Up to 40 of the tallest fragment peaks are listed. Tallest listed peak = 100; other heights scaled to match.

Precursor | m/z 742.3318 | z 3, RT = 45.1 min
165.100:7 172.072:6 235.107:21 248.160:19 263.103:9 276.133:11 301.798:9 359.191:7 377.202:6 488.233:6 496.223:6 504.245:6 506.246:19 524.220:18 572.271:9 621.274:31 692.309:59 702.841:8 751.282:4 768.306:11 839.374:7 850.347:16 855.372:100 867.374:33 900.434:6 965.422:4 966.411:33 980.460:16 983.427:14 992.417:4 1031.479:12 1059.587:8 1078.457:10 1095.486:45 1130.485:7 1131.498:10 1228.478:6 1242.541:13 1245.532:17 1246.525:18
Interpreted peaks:
  248.16 y2
  377.20 y3
  506.25 y4
  692.31 y6
  855.37 y7
  983.43 y8
  1130.49 y9
  1245.53 y10
  172.07 b2
  524.22 b5
  621.27 b6
  768.31 b7
  867.37 b8
  980.46 b9
  1095.49 b10
  359.19 y3-H2O
  488.23 y4-H2O
  965.42 y8-H2O
  966.41 y8-NH3
  751.28 b7-NH3
  850.35 b8-NH3
  1078.46 b10-NH3
  496.22 a5
  235.11 internal YA
  263.10 internal DF
  276.13 internal FQ
  504.25 internal IDFQ
  572.27 internal PM(ox)VID
  1131.50 y9 isotope
  1246.53 y10 isotope
Shortlist:
1) NGNTHPM(ox)VIDFQYADEETK	99%
PTMs: oxidation on M7
Calculated monoisotopic mass: 2223.9743 Da
Precursor error: -0.3 ppm
Intensity explained: 88%
Source protein: AA1-like domain-containing protein (SMACR_04579, A0A8S9A4B2)
Position in protein: 63-81
Protein's organism: Sordaria macrospora
Residues whose order the peaks leave open: N1-G2, N3-H5, A14-D15, T18-K19

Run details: The sample under study is from Sordaria macrospora. Protease used: trypsin.